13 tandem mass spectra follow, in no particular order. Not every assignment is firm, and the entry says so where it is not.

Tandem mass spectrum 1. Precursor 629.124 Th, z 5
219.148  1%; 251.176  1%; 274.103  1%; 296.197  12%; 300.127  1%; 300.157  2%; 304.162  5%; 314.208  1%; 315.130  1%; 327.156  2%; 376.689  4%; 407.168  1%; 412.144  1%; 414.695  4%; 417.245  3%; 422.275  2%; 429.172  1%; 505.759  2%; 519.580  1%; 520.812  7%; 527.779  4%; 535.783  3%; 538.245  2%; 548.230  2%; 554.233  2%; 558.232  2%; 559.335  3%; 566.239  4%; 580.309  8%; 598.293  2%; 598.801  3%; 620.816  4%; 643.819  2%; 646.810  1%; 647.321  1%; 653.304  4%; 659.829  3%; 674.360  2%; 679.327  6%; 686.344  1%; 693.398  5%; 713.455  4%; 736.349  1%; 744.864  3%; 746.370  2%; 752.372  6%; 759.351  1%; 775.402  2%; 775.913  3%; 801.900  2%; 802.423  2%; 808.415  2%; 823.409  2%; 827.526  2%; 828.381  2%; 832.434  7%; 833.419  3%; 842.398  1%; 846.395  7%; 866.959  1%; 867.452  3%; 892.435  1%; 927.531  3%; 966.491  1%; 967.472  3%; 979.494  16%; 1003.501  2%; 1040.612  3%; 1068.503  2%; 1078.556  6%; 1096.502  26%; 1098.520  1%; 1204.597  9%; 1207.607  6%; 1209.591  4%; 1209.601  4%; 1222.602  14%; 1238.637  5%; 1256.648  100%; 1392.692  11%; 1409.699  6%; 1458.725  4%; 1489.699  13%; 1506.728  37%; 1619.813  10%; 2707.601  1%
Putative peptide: LTVPGN(+0.98)HFVVASGELINGQEVFSADHFKK
Est. probability: 0.90
Taxon: Flavobacterium johnsoniae
Order not fixed by the main ion series: L1-V3, P4-V9, V10-A11, S12-E14, G18-Q19, S23-A24, F27-K29
What each peak is: y13 at 1506.73, y8 at 979.49, y13-NH3 at 1489.70, b3-H2O at 296.20, y12 at 1392.69, y14 at 1619.81, y7 at 832.43, y10 at 1207.61, b14 at 1409.70, y9 at 1078.56, int(PGN(+0.98)HFV) at 653.30, int(FVVA) at 417.25, y4 at 559.34, y13-H2O++ at 744.86, y11-NH3++ at 659.83, y5 at 674.36, int(GEL) at 300.16, int(PGN(+0.98)HF) at 554.23, y3 at 422.28, y18++ at 1003.50, y14-NH3++ at 801.90, int(NGQE) at 429.17, b9 at 966.49, int(SGE) at 274.10, b3 at 314.21, int(GQE) at 315.13, int(PGN(+0.98)H) at 407.17, y15++ at 866.96, int(NGQ) at 300.13

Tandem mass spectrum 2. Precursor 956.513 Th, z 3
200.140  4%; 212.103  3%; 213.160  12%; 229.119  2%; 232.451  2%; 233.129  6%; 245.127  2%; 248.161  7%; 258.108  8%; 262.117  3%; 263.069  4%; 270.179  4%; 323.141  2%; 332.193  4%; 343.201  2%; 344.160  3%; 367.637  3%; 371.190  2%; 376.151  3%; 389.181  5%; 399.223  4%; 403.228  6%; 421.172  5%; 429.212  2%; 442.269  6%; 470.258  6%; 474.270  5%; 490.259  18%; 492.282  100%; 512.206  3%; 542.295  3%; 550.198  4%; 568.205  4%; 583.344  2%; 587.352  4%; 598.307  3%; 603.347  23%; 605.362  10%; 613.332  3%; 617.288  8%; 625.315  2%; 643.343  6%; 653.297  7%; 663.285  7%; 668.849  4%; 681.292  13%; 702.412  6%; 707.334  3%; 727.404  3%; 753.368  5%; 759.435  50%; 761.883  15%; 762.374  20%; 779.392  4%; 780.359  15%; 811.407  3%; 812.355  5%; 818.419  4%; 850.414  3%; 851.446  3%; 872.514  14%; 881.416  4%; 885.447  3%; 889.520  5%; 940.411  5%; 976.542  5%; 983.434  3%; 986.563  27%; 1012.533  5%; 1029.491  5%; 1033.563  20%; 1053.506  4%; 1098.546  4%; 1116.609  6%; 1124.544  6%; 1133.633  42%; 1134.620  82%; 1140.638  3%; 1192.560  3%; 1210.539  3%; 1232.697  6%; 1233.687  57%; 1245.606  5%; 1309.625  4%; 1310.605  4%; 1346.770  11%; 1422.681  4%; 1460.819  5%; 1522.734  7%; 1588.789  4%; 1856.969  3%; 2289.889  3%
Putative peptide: LVGEALQKD(+57.02)PNNADLVFNLGVLSANAK
Est. probability: 0.40
Other candidates: LVGEALQK(+57.02)DPNNADLVFNLGVLSANAK (prob. 0.30)
What each peak is (best match): y8 at 759.44, y11 at 1133.63, y10 at 986.56, y6 at 603.35, y5 at 490.26, b14++ at 761.88, y9 at 872.51, b2 at 213.16, int(GEA) at 258.11, b14 at 1522.73, y12 at 1232.70, y11-NH3 at 1116.61, b5 at 470.26, a5 at 442.27, y4 at 403.23, y7 at 702.41, b14-NH3++ at 753.37, int(LVFN) at 474.27, y14 at 1460.82, y3 at 332.19, b12++ at 668.85, b4 at 399.22, y2-H2O at 200.14, b15++ at 818.42, b3 at 270.18, y18 at 1856.97, int(PNNAD) at 512.21, int(LQKD(+57.02)) at 542.30, int(GEAL) at 371.19, y7-NH3++ at 343.20, b6 at 583.34, int(QKD(+57.02)) at 429.21

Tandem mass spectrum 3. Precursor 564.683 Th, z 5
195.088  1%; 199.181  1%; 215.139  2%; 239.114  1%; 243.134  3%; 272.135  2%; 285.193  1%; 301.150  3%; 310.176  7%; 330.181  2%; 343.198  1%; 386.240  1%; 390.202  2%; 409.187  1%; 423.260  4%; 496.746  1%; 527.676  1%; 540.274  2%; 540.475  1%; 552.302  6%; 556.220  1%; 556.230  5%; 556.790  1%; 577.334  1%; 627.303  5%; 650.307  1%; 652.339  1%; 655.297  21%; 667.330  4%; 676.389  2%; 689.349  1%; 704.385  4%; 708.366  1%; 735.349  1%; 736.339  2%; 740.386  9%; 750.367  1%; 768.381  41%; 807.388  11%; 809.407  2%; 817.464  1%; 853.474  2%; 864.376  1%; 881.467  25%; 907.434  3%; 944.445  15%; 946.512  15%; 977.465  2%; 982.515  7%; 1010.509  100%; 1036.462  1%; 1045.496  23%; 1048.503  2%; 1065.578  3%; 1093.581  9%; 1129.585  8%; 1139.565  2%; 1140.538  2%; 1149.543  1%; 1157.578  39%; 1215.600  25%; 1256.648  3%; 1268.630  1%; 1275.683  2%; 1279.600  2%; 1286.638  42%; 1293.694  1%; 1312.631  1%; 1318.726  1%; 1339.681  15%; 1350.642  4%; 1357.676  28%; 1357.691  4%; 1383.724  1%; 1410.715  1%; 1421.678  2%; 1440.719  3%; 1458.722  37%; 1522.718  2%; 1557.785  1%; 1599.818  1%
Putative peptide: RDHM(+57.02)VLLEFVTAAGITHGM(+15.99)DELYK
Est. probability: 0.25
Other candidates: RDH(+57.02)MVLLEFVTAAGITHGM(+15.99)DELYK (prob. 0.10)
What each peak is (best match): y12-CH4SO at 1286.64, y14-CH4SO at 1458.72, y13-CH4SO at 1357.68, y11-CH4SO at 1215.60, y9-CH4SO at 1045.50, y8-CH4SO at 944.45, y7-CH4SO at 807.39, y2 at 310.18, y4 at 552.30, y5 at 667.33, y3 at 423.26, y12 at 1350.64, y14 at 1522.72, y11 at 1279.60, y13 at 1421.68, b2 at 272.14, b6 at 809.41, y15-CH4SO at 1557.79, y6-CH4SO at 750.37, y5-NH3 at 650.31

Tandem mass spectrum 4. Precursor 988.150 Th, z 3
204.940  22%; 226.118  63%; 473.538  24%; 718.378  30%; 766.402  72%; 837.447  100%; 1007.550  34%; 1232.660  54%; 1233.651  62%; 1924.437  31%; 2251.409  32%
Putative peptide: TISEYNTYLESSLNDPQAVAFTEITR
Est. probability: 0.60
What each peak is: y7 at 837.45, y6 at 766.40, int(PQ) at 226.12, y11 at 1232.66, y9 at 1007.55

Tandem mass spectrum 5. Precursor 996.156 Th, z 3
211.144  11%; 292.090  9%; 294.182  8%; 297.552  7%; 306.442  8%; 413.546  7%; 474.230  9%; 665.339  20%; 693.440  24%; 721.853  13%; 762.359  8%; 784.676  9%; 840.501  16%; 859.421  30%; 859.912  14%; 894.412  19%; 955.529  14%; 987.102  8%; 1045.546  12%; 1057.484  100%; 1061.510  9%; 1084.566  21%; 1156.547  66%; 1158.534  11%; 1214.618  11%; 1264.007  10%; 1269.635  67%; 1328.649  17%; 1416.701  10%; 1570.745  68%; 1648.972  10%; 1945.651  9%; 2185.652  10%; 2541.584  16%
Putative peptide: RPLLNVFDEEN(+0.98)NQFLVYNDEELFK
Est. probability: 0.85
Order not fixed by the main ion series: R1-V6, E10-N11, N18-D19, E20-L22, F23-K24
What each peak is: y8 at 1057.48, b13 at 1570.75, y10 at 1269.64, y9 at 1156.55, b14++ at 859.42, b6 at 693.44, b9 at 1084.57, y5 at 665.34, y7 at 894.41, b11 at 1328.65, b7 at 840.50, b8 at 955.53, b12++ at 721.85, int(PL) at 211.14, y11 at 1416.70, y2 at 294.18, y6-H2O at 762.36

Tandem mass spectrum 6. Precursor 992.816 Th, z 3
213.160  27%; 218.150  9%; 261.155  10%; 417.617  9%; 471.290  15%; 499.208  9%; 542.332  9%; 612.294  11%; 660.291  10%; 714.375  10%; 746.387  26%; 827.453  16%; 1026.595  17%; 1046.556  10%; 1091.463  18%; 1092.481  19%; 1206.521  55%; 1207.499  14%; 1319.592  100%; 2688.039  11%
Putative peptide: VLVETGFVSNPTEGNILNSEEGQ(+0.98)DDIAK
Est. probability: 0.45
Other candidates: VLVETGFVSNPTEGNILN(+0.98)SEEGQDDIAK (prob. 0.05)
What each peak is (best match): y12 at 1319.59, y11 at 1206.52, b2 at 213.16, y10 at 1092.48, b8-H2O at 827.45, b10 at 1046.56, y12++ at 660.29, y2 at 218.15

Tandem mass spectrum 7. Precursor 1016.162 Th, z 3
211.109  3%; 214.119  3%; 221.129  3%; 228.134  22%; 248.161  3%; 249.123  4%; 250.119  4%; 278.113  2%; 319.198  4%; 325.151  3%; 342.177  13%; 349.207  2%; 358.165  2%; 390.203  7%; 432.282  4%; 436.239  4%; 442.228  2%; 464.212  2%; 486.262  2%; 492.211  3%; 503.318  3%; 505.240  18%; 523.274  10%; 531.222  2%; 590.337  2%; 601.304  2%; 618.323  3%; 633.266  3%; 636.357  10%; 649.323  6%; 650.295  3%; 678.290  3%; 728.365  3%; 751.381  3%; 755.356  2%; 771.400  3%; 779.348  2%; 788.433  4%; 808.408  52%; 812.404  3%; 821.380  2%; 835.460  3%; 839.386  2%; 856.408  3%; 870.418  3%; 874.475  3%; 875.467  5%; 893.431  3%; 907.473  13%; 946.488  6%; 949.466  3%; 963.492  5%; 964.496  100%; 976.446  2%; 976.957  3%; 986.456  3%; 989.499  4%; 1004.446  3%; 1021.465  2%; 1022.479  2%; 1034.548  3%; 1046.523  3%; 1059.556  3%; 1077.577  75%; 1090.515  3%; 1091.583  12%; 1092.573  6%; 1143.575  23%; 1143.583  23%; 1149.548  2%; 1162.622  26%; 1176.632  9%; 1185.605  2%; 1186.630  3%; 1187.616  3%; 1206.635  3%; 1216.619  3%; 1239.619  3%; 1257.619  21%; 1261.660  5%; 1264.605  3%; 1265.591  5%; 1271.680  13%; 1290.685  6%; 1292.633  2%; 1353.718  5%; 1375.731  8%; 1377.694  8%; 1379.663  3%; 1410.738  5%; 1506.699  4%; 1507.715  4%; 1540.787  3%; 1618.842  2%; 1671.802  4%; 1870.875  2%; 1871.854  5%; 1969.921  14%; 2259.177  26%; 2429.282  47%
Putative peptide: FTENWTEIKDIEYSNVIGVGDISSTTK
Est. probability: 0.90
Order not fixed by the main ion series: F1-T2, E3-N4, E7-I8, Y13-S14, T26-K27
What each peak is: y10 at 964.50, y11 at 1077.58, y8 at 808.41, b16 at 1969.92, y9 at 907.47, y5 at 523.27, y6 at 636.36, y12 at 1176.63, b11 at 1377.69, y13 at 1290.69, y10-H2O at 946.49, b12 M+1 at 1507.72, b12 at 1506.70, y4 at 436.24, b2 at 249.12, b16-NH3++ at 976.96, y15 at 1540.79, y7 at 751.38, b10 at 1264.61, b8-NH3 at 1004.45, b5 at 678.29, int(NV) at 214.12, a5 at 650.30, y18++ at 949.47, a2 at 221.13, y2 at 248.16, b4 at 492.21, y11-H2O at 1059.56, b6 at 779.35, y3 at 349.21, b15 at 1870.88, b8 at 1021.47, int(TENW) at 531.22, a4 at 464.21, b16-H2O++ at 976.45, b9 at 1149.55

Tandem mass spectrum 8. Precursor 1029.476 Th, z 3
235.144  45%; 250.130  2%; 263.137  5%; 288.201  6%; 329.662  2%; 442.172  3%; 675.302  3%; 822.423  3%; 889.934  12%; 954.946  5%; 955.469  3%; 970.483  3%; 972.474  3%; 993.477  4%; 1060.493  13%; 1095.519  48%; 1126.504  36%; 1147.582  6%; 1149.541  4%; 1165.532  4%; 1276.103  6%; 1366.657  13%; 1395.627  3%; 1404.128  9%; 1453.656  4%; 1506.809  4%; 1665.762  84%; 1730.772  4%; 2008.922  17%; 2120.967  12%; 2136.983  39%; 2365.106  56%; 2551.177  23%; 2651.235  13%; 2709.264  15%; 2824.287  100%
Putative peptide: YVN(+0.98)GTWLDQTEIPSDRN(+0.98)SWGSFNELR
Est. probability: 0.95
Taxon: Flavobacterium johnsoniae
Order not fixed by the main ion series: Y1-V2, G4-T5, T10-E11, P13-D15, R16-N17, S18-W19, G20-E24, L25-R26
What each peak is: y24 at 2824.29, y14 at 1665.76, y20 at 2365.11, y9 at 1095.52, a2 at 235.14, y18 at 2136.98, y19++ at 1126.50, y21 at 2551.18, y17 at 2008.92, y23 at 2709.26, b9-H2O at 1060.49, y11 at 1366.66, y15++ at 889.93, y24-NH3++ at 1404.13, y21++ at 1276.10, y2 at 288.20, b2 at 263.14, y25-NH3++ at 1453.66, y7 at 822.42

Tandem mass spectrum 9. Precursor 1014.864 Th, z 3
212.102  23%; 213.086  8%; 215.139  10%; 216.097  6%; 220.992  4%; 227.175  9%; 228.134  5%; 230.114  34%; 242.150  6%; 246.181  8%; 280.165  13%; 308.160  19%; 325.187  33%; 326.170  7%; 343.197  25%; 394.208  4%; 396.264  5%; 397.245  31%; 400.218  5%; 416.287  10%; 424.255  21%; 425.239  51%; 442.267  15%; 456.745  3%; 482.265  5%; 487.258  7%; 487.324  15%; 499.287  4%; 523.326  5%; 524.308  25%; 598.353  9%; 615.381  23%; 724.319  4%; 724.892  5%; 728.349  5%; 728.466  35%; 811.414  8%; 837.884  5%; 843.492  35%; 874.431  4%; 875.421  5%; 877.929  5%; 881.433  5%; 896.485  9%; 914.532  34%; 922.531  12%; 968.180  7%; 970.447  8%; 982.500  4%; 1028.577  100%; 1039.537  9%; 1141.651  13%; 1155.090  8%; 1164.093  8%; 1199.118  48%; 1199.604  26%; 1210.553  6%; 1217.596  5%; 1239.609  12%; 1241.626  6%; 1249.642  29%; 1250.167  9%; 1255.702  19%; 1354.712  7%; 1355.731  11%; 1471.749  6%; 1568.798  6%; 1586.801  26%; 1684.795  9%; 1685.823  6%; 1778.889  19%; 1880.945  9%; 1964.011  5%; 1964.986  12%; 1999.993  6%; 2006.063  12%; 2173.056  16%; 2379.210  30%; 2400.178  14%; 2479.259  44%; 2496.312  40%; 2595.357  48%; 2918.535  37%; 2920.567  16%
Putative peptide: QTLVVATNITM(+57.02)LNDSENINADIQAGLVK
Est. probability: 0.55
What each peak is: y10 at 1028.58, b4-NH3 at 425.24, y8 at 843.49, y7 at 728.47, b2 at 230.11, y9 at 914.53, b3-H2O at 325.19, y15 at 1586.80, b3 at 343.20, b5-NH3 at 524.31, y6 at 615.38, b2-H2O at 212.10, b4-H2O at 424.26, y12 at 1255.70, b4 at 442.27, y5 at 487.32, y11 at 1141.65, b9-H2O at 922.53, y4 at 416.29, int(TL) at 215.14, y6-NH3 at 598.35, b2-NH3 at 213.09, y2 at 246.18, b3-NH3 at 326.17, int(IQ) at 242.15, y15-H2O at 1568.80, int(TN) at 216.10, int(NI) at 228.13, b5-H2O at 523.33, int(ATNI) at 400.22

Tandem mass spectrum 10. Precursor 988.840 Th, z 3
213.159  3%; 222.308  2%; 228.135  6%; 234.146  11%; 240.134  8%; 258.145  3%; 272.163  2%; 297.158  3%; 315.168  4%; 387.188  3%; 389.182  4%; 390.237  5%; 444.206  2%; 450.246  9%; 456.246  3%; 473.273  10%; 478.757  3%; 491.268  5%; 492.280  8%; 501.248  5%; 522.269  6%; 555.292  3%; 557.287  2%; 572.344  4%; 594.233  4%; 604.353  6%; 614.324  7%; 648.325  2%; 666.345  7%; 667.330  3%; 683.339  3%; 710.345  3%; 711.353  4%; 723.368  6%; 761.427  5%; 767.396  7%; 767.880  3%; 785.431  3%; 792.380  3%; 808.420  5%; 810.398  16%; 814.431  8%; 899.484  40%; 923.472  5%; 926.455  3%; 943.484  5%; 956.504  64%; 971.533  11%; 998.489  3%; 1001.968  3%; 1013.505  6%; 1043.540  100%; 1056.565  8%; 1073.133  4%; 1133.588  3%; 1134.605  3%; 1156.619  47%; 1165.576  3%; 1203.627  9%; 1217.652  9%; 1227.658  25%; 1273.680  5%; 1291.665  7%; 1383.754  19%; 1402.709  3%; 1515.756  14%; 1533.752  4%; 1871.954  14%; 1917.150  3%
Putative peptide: unknown

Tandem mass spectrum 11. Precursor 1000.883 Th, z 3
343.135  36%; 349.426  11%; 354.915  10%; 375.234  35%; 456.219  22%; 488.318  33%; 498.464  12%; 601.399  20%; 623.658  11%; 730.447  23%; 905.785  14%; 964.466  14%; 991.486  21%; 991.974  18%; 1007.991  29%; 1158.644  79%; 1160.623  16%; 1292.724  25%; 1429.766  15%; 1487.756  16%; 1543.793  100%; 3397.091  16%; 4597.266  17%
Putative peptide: HVAGIIAQIRGNNLGGDGVTNNVEILTVR
Est. probability: 0.90
Taxon: Flavobacterium johnsoniae
Order not fixed by the main ion series: H1-L14, D17-V19, T20-V23, T27-R29
What each peak is: y15 at 1543.79, y10 at 1158.64, y3 at 375.23, y4 at 488.32, y6 at 730.45, y5 at 601.40, y13 at 1429.77

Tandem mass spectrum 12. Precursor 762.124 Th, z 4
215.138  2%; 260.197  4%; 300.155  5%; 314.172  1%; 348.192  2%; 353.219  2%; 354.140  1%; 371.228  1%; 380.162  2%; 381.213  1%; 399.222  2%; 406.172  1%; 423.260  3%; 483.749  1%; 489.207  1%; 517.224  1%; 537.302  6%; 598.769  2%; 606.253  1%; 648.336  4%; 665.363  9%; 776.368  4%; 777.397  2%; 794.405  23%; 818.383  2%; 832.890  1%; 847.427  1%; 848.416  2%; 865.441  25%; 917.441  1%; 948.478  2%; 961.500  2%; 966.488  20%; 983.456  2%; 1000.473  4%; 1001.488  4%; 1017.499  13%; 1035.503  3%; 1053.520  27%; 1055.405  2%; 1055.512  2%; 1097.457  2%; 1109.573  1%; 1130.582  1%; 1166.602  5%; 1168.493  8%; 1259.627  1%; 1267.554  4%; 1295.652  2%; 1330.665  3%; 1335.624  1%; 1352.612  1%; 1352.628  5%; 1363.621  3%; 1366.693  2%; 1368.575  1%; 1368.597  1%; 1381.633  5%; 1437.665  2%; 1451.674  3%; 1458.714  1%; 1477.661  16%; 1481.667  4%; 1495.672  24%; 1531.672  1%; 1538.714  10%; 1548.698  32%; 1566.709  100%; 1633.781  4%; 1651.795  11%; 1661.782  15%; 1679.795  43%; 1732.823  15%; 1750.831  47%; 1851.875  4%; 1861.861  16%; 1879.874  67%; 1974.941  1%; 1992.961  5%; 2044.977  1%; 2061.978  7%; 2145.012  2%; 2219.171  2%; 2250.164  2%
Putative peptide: no confident match

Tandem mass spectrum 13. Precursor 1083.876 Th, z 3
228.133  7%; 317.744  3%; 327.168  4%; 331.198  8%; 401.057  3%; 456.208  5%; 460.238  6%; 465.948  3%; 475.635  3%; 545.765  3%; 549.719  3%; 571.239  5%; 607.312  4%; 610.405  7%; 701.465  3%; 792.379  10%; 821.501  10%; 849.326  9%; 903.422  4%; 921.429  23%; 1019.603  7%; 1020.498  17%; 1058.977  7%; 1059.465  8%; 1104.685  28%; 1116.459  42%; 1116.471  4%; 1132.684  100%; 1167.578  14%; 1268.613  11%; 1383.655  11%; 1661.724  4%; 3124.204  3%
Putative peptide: LNIIRPNPTLPTQEDYDTFVENAFESPK as its M+1 isotope
Est. probability: 0.99
Taxon: Flavobacterium johnsoniae
Order not fixed by the main ion series: L1-N2, I3-R5, P6-N7, P8-T9, P11-E14, D15-Y16, N22-A23, S26-K28
What each peak is: b10 at 1132.68, a10 at 1104.69, y8 at 921.43, y9 at 1020.50, y10 at 1167.58, y12 at 1383.66, y11 at 1268.61, b7 at 821.50, y7 at 792.38, y3 at 331.20, b2 at 228.13, b9 at 1019.60, y18++ at 1058.98, b5 at 610.41, y4 at 460.24, int(PTQE) at 456.21, int(PTQED) at 571.24, y8-H2O at 903.42, y5 at 607.31, y14 at 1661.72, int(PTQ) at 327.17

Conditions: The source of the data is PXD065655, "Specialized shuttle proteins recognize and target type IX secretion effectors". The specimen is from Flavobacterium johnsoniae. The study asks which PorP/SprF-like shuttle proteins recognize Type B C-terminal domains (CTDs) of type IX secretion substrates in Flavobacterium johnsoniae. Strains producing sfGFP fused to various CTDs, or periplasmic sfGFP as a control, were cross-linked and anti-GFP pull-downs were analysed by label-free quantitative proteomics, with three biological replicates each injected three times. Protein cleavage by trypsin. These spectra were measured on Q Exactive Plus. The software merged each recognised isotope cluster into one peak at charge 1.